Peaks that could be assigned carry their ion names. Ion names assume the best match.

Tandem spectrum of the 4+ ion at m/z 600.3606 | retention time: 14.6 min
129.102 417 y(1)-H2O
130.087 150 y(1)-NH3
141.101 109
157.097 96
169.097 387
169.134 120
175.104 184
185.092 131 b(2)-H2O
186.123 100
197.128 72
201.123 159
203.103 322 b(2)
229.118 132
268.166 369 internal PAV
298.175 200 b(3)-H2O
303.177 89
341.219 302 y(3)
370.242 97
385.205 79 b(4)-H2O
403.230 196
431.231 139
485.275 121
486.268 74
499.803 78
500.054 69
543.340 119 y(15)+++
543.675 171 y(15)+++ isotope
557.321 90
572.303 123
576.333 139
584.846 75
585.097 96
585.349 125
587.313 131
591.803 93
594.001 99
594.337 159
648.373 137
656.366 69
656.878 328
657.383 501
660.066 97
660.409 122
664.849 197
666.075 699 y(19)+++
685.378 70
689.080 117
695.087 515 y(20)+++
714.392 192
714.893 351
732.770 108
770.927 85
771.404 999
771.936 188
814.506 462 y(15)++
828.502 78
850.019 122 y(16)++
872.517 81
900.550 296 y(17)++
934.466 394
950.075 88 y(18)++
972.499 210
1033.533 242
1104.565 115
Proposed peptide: TTISPVTAPGKKPDRPAVKLPPK - strong
Chemical formula: C109H188N30O30
Precursor mass error: +1.1 ppm
Intensity explained: 36%
Backbone bonds with an ion: 8 of 22
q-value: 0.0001
Protein's organism: Akkermansia muciniphila
Observed mass: 2397.413 Da

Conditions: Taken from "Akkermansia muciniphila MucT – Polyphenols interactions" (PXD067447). The specimen is from Akkermansia muciniphila ATCC BAA-835. Conditions of this sample: strain: MucT (ATCC BAA-835); material: cells; medium: basal medium; treatment: vehicle control; time: 21 h. enzyme=trypsin. Instrument used: Orbitrap Exploris 480. Fragmentation used: HCD.